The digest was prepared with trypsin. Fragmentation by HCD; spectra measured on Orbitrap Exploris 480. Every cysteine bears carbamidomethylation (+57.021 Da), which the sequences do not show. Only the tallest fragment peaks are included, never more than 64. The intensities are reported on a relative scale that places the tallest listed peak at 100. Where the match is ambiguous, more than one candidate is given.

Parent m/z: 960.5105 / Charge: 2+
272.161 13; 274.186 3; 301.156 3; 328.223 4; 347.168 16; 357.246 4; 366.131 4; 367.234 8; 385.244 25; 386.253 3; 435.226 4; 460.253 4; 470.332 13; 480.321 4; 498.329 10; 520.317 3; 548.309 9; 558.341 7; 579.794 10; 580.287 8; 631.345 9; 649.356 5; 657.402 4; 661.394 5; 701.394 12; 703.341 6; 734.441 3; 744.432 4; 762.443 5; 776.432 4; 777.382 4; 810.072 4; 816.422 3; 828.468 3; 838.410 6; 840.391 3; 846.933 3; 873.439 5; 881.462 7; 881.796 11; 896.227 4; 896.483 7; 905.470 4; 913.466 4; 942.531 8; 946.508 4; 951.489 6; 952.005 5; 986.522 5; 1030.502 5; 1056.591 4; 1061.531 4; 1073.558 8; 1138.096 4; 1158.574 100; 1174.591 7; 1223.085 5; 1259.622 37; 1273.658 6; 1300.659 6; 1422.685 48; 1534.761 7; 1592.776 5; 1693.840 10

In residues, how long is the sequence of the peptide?
Its length is 18 residues.

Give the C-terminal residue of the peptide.
Arginine, i.e. R.

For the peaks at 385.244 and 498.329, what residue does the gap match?
The residue mass of leucine or isoleucine (L/I) is 113.084, which matches the gap of 113.085.

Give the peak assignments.
* 272.161 = int ITG
* 328.223 = b3
* 347.168 = y3
* 367.234 = b4-H2O
* 385.244 = b4
* 435.226 = int TGIY
* 460.253 = y4
* 470.332 = a5
* 480.321 = b5-H2O
* 498.329 = b5
* 579.794 = y11²⁺
* 661.394 = b6
* 701.394 = y6
* 703.341 = y13-NH3²⁺
* 734.441 = a7
* 744.432 = b7-H2O
* 762.443 = b7
* 816.422 = y7
* 838.410 = y16-H2O²⁺
* 873.439 = y8
* 942.531 = b9-H2O
* 1061.531 = y10
* 1158.574 = y11
* 1259.622 = y12
* 1422.685 = y13
* 1592.776 = y15
* 1693.840 = y16

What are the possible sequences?
#1 LITGIYTPTSGDLQIN(+0.98)GR (prob. 0.95)

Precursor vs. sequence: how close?
The mass error is +3.4 ppm, as the calculated m/z is 960.5073.